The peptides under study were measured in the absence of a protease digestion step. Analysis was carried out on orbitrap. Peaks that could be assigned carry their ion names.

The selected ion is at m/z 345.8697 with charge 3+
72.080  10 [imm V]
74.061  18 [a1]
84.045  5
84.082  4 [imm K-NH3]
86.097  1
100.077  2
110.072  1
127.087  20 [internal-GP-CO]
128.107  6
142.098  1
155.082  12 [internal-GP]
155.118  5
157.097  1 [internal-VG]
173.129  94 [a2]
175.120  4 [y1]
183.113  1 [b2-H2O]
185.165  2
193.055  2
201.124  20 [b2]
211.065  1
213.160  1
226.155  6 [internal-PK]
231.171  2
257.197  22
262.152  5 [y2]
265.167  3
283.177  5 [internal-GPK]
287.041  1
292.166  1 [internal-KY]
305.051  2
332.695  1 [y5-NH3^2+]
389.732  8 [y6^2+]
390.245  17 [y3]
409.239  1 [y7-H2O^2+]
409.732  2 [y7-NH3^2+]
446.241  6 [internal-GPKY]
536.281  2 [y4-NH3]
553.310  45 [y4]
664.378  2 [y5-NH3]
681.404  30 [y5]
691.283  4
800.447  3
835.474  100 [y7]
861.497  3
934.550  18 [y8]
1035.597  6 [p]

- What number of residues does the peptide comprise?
  The peptide has 9 residues.

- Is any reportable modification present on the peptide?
  None to report.

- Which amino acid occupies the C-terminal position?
  The residue is arginine (R).

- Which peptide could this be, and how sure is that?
  TVGPKYKSR
Est. probability: 99%

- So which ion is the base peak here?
  m/z: 835.474 | Ion: y7 | Description: the last 7 residues (GPKYKSR), charge 1+

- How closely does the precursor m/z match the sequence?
  Theoretical m/z = 345.8697, thus error = 0.0 ppm.

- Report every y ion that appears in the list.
  y1, y2, y3, y4, y5, y6, y7 and y8.